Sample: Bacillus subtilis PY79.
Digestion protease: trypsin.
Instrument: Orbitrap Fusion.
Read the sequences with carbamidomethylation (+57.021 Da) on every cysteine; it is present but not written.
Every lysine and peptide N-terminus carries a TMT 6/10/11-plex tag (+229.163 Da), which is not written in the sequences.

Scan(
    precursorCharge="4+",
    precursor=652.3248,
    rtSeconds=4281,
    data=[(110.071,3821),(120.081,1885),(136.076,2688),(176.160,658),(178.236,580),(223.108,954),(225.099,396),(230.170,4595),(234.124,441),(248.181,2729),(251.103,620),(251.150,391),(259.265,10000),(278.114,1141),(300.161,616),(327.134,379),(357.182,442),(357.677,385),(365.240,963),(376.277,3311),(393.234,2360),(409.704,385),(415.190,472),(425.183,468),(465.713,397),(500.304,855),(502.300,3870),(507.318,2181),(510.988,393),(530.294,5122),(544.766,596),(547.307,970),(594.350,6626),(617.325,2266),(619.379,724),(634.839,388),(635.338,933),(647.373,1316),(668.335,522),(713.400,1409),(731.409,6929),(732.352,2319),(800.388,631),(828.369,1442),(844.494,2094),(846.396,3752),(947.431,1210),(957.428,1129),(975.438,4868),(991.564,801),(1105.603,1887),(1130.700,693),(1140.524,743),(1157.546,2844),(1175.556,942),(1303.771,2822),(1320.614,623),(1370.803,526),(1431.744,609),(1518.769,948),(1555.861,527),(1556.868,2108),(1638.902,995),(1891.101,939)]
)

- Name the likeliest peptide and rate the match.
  {"YHSNDEISYYNFLHSMK": 0.99}

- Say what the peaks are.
  imm(H) (110.071), imm(F) (120.081), imm(Y) (136.076), int. SY-CO (223.108), int. HS (225.099), tag ion (230.170), int. SY (251.103), int. LH (251.150), int. YN (278.114), b3-H2O++ (300.161), int. YY (327.134), b4-H2O++ (357.182), b4-NH3++ (357.677), a1+ (365.240), y1+ (376.277), b1+ (393.234), b5-NH3++ (415.190), int. YNF (425.183), a2+ (502.300), y2+ (507.318), b2+ (530.294), b7++ (544.766), y3+ (594.350), b3+ (617.325), y8++ (634.839), y4-H2O+ (713.400), y4+ (731.409), y5+ (844.494), b5+ (846.396), b6-H2O+ (957.428), b6+ (975.438), y6+ (991.564), y7+ (1105.603), b8-H2O+ (1157.546), b8+ (1175.556), b9-H2O+ (1320.614), y9+ (1431.744), y10+ (1518.769)